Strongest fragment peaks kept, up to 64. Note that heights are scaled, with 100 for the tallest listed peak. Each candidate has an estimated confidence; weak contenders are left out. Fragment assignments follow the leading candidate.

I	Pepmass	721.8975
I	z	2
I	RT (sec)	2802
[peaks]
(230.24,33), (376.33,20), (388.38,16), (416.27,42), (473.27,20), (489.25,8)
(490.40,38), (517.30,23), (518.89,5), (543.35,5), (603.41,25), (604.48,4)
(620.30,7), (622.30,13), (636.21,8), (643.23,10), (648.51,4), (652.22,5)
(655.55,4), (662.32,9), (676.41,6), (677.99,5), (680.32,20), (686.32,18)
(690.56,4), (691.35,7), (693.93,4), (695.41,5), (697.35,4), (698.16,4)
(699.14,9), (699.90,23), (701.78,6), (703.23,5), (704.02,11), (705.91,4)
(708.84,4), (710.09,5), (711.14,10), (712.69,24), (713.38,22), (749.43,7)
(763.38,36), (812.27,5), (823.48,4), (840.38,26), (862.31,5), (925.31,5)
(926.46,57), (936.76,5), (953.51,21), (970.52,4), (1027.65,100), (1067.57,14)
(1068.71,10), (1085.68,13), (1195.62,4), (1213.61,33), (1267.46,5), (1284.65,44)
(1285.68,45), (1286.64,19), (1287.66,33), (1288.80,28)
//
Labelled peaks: {"376.33": "y1 +K(+229.16)", "490.40": "y2 +N", "603.41": "y3 +I", "763.38": "y4 +C(+57.02)", "926.46": "y5 +Y", "1027.65": "y6 +T", "416.27": "b1 +(+229.16)-W", "517.30": "b2 +T", "680.32": "b3 +Y", "840.38": "b4 +C(+57.02)", "953.51": "b5 +I", "1067.57": "b6 +N", "473.27": "y2-17", "662.32": "b3-18", "388.38": "a1", "489.25": "a2", "712.69": "precursor-18^2", "604.48": "y3 13C", "1068.71": "b6 13C"}
Candidate: (+229.16)-WTYC(+57.02)INK(+229.16)
Confidence: secure, 99%
Modified residues: a TMT 6/10/11-plex tag on the N-terminus, carbamidomethylation on C4 and a TMT 6/10/11-plex tag on K7
Elemental formula: C61[13C]8H105N13[15N]2O16S
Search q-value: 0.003
Observed mass: 1441.780 Da
Order not fixed by the main ion series: none

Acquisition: Species listed for the study: Homo sapiens and Mus musculus. Experimental condition: material: sorted blood reticulocytes; method: TMT multiplexed, SPS-MS3 with FAIMS; fraction: BPRP fraction 06. Proteolytic enzyme: trypsin. Peptides were fragmented with CID. MS2 resolution: low (0.5 m/z tolerance).